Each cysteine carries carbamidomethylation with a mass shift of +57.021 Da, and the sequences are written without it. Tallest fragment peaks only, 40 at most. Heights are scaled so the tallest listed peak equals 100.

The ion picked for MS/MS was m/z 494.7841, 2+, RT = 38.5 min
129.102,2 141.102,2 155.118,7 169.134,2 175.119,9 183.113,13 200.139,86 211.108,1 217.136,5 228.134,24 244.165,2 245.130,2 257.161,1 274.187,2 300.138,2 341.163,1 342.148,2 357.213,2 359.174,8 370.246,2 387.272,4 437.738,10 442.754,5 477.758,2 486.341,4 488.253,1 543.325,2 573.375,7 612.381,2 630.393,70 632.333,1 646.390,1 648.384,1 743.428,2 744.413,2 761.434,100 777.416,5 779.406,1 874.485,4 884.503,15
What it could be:
#1 NLMGSVLVR: 99%
PTMs: none
Elemental formula: C42H77N13O12S
Precursor error: +0.1 ppm
Intensity explained: 81%
Bonds covered: 7 of 8
Neutral mass: 987.554 Da
Residues whose order the peaks leave open: N1-L2
Ion assignments:
761.434	y7
200.139	a2
630.393	y6
228.134	b2
175.119	y1
359.174	b3
573.375	y5
217.136	int LM-CO
387.272	y3
486.341	y4
744.413	y7-NH3
370.246	y3-NH3
743.428	y7-H2O
274.187	y2
357.213	int GSVL
245.130	int LM
342.148	b3-NH3
612.381	y6-H2O
211.108	b2-NH3
257.161	y2-NH3
341.163	b3-H2O

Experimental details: Sample details: run type: standard. Dissociation method: HCD. Origin: chemical peptide synthesis.